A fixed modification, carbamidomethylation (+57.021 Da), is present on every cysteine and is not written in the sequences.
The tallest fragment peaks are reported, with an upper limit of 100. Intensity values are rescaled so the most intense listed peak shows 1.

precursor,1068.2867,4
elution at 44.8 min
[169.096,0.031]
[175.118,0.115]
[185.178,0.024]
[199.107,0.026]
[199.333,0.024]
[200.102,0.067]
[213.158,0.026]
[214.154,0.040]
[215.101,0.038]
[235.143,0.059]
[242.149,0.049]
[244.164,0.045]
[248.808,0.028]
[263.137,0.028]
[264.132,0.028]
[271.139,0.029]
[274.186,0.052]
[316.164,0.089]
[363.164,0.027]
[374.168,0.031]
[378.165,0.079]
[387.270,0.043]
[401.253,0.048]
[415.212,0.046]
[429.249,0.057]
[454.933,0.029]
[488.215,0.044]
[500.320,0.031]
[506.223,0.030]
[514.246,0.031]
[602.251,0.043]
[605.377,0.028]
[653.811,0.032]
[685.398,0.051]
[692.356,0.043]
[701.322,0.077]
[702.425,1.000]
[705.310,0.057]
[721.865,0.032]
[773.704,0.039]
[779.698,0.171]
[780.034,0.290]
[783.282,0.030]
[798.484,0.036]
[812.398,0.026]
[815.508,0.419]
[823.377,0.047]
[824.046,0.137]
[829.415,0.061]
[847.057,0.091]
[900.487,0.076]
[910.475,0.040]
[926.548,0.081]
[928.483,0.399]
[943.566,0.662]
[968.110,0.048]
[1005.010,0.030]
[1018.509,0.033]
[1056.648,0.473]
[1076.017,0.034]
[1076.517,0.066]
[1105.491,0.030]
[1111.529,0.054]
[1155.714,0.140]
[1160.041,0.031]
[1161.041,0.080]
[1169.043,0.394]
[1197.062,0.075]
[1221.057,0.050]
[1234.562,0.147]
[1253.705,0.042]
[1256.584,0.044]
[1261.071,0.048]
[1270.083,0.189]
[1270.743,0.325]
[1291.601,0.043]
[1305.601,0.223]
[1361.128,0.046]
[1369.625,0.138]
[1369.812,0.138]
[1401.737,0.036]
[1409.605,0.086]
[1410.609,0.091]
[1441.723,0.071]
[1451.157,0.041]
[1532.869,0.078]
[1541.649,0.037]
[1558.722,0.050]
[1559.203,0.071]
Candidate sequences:
- KVSETFHVPTVTDIHTNEDADMAAQYVDVLQIPAFLVR	very strong
PTMs: none | Formula: C191H297N49O60S | Mass error: -5.6 ppm | Share of listed intensity explained: 82% | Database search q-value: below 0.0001 | Organism: Flavobacterium johnsoniae
Assigned peaks:
175.12: y1
274.19: y2
387.27: y3
605.38: y5
702.43: y6
815.51: y7
943.57: y8
1056.65: y9
1155.71: y10
1270.74: y11
1369.81: y12
1532.87: y13
692.36: b6
829.42: b7
415.21: b7++
928.48: b8
1441.72: b13
1018.51: b18++
1076.02: b19++
1111.53: b20++
1169.04: b21++
779.70: b21+++
1234.56: b22++
823.38: b22+++
1270.08: b23++
847.06: b23+++
1305.60: b24++
1369.63: b25++
1451.16: b26++
685.40: y6-NH3
798.48: y7-NH3
926.55: y8-NH3
1253.71: y11-NH3
910.48: b8-H2O
1160.04: b21-H2O++
1261.07: b23-H2O++
1361.13: b25-NH3++
900.49: a8
169.10: int(PA)
199.11: int(PT)
200.10: int(AQ)
213.16: int(VL)
214.15: int(LQ-CO)
215.10: int(VD)
235.14: int(YV-CO)
242.15: int(LQ)
263.14: int(YV)
271.14: int(AAQ)
316.16: int(PAF)
363.16: int(AQY)
378.17: int(ETF)
429.25: int(IPAF)
506.22: int(QYVD)
514.25: int(PTVTD)
780.03: b21+++ isotope
1076.52: b19++ isotope

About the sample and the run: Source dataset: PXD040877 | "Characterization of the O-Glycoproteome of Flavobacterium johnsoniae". Biological source: Flavobacterium johnsoniae UW101. Cleaved with trypsin. The data come from Orbitrap Fusion Lumos.